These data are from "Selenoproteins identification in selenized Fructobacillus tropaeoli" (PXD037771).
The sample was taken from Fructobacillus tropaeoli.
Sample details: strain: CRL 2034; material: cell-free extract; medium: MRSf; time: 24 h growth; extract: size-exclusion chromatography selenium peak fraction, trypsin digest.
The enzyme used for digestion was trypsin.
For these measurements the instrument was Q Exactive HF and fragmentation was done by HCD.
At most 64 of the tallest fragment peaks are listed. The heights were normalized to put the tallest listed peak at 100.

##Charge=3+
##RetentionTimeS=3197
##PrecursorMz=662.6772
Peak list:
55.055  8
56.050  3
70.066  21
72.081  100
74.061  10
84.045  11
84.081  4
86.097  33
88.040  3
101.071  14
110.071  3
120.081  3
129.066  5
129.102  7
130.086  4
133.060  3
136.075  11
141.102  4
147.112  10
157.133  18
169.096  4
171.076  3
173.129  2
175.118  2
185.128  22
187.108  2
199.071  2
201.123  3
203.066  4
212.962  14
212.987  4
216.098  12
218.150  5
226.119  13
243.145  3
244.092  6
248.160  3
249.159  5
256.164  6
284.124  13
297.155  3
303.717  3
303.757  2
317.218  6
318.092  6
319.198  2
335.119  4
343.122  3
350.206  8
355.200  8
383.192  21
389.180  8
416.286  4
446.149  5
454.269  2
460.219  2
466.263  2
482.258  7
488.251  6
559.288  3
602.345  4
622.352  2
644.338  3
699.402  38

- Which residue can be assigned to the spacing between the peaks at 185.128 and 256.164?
  That is a gap of 71.036, so it matches alanine (A) (residue mass 71.037).

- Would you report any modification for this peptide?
  Negative.

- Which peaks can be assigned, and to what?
    147.11 y1
  74.06 y1^2
  218.15 y2
  317.22 y3
  416.29 y4
  602.35 y6
  699.40 y7
  350.21 y7^2
  185.13 b2
  256.16 b3
  644.34 b6
  129.10 y1-H2O
  130.09 y1-NH3
  201.12 y2-NH3
  157.13 a2
  141.10 int AP-CO
  169.10 int AP
  187.11 int VS
  203.07 int SD
  216.10 int DQ-CO
  226.12 int PQ
  244.09 int DQ
  284.12 int PAD
  297.16 int APQ
  318.09 int SDD
  383.19 int VPAD
  389.18 int PQY
  446.15 int SDDQ
  460.22 int APQY
  482.26 int PADVV
  488.25 int PQYV
  70.07 imm. P
  72.08 imm. V
  84.05 imm. Q-NH3
  84.08 imm. K-NH3
  86.10 imm. L/I
  88.04 imm. D
  101.07 imm. Q
  136.08 imm. Y

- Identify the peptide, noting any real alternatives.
  AIAPQYVSDDQVPADVVAK
Confidence in the match: very high, 99%

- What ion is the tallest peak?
  What appears at m/z 72.081 is imm. V, namely the immonium ion of valine.

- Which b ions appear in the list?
  b2, b3 and b6.